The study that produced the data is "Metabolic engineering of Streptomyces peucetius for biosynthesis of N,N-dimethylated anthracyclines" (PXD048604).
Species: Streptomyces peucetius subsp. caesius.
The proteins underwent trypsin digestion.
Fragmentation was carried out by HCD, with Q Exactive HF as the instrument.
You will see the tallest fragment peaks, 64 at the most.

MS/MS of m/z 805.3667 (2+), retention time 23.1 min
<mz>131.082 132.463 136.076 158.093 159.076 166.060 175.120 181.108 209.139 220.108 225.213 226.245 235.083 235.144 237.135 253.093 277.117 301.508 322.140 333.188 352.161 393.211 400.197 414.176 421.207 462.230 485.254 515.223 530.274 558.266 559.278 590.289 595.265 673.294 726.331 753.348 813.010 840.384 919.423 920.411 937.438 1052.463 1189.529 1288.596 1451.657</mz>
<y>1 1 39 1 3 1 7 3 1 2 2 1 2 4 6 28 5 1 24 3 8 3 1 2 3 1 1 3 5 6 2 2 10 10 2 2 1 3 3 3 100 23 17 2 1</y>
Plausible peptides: {"SAYVHDPSYQESAR": "99%"}
Modifications: none
Molecular formula: C69H100N20O25
Precursor error: +1.2 ppm
Bond coverage: 11 of 13
Measured neutral mass: 1608.719 Da
Stretches of unproven order: S1-A2, S12-A13
Assignments: 131.082 = a2, 136.076 = imm Y, 158.093 = y1-NH3, 159.076 = b2, 175.120 = y1, 209.139 = internal VH-CO, 237.135 = internal VH, 253.093 = internal HD, 322.140 = b3, 333.188 = y3, 352.161 = internal VHD, 393.211 = a4, 400.197 = internal YVH, 421.207 = b4, 462.230 = y4, 515.223 = internal YVHD, 530.274 = a5, 558.266 = b5, 590.289 = y5, 595.265 = y10(2+), 673.294 = b6, 726.331 = y12(2+), 753.348 = y6, 840.384 = y7, 919.423 = y8-H2O, 920.411 = y8-NH3, 937.438 = y8, 1052.463 = y9, 1189.529 = y10, 1288.596 = y11, 1451.657 = y12